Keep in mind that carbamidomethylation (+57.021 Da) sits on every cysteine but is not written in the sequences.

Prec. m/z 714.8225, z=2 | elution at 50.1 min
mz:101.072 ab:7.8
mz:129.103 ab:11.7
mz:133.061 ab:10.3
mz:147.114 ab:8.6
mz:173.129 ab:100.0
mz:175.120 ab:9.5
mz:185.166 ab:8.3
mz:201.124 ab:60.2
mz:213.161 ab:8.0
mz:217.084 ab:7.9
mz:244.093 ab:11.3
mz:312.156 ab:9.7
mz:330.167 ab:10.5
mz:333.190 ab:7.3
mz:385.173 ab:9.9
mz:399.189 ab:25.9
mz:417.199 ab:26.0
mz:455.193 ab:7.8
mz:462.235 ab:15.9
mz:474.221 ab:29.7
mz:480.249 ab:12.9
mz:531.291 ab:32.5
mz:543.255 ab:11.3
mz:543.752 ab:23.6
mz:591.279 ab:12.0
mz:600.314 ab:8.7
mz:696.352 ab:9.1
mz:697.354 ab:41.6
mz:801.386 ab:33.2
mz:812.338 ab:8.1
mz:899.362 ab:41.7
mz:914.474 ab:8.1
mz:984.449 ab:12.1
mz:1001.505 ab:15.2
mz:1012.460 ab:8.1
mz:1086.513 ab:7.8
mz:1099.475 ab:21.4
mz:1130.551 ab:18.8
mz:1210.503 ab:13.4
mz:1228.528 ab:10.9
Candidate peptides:
* TVESISNS(+79.97)PTSAR | firm
Theoretical neutral mass: 1427.6294 Da
Error: +0.8 ppm
Intensity explained: 65%
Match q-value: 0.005
Residues whose order the peaks leave open: T1-V2, N7-S8, P9-T10, S11-A12
Peak annotations:
ion	m/z
a2	173.13
y1	175.12
b2	201.12
int ES	217.08
b3-18	312.16
b3	330.17
y3	333.19
b4-18	399.19
b4	417.20
y5	531.29
y6-98	600.31
y8-98	801.39
y7	812.34
y8	899.36
y9-98	914.47
y10-98	1001.51
y9	1012.46
y10	1099.48
y11-98	1130.55
y11-18	1210.50
y11	1228.53

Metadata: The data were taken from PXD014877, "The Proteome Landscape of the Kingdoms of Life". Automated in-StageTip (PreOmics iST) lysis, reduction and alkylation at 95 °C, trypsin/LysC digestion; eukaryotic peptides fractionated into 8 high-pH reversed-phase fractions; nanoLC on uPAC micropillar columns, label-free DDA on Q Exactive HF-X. Digest: trypsin. The fragmentation method was HCD.